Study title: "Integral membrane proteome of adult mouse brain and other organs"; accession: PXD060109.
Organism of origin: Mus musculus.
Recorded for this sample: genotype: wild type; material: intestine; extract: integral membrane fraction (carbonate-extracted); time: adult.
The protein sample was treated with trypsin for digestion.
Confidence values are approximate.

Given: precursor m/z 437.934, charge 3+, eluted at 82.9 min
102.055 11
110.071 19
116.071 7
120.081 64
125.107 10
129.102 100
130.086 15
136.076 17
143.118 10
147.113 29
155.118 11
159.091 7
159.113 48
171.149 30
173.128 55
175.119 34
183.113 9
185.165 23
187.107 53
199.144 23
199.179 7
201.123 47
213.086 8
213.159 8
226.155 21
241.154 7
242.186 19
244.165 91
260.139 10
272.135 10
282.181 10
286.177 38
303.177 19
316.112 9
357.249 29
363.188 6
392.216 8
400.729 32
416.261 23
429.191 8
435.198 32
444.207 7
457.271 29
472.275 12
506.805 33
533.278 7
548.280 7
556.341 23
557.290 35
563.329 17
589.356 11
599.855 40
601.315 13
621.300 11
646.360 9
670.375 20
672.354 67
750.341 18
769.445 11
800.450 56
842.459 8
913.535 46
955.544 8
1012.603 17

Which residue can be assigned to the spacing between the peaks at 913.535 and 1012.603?
The residue mass of valine (V) is 99.068, which matches the gap of 99.068.

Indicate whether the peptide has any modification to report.
None.

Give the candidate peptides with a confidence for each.
LSVVLKAEDLPK, very strong

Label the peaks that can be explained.
147.113 = y1 +K, 244.165 = y2 +P, 357.249 = y3 +L, 472.275 = y4 +D, 601.315 = y5 +E, 672.354 = y6 +A, 800.450 = y7 +K, 400.729 = y7++, 913.535 = y8 +L, 457.271 = y8++, 1012.603 = y9 +V, 506.805 = y9++, 556.341 = y10++ +V, 599.855 = y11++ +S, 201.123 = b2 +LS, 955.544 = b9, 129.102 = y1-H2O, 130.086 = y1-NH3, 226.155 = y2-H2O, 392.216 = y7-NH3++, 183.113 = b2-H2O, 282.181 = b3-H2O, 173.128 = a2, 159.113 = int SV-CO, 171.149 = int VV-CO, 185.165 = int VL-CO, 187.107 = int SV, 199.144 = int VV, 213.159 = int VL, 242.186 = int LK, 286.177 = int SVV, 316.112 = int AED, 444.207 = int KAED, 102.055 = immonium E
Another precursor seems to contribute: STRFEEFLQR (3+), giving 175.119 = y1, 303.177 = y2, 416.261 = y3, 563.329 = y4, 621.300 = b5, 750.341 = b6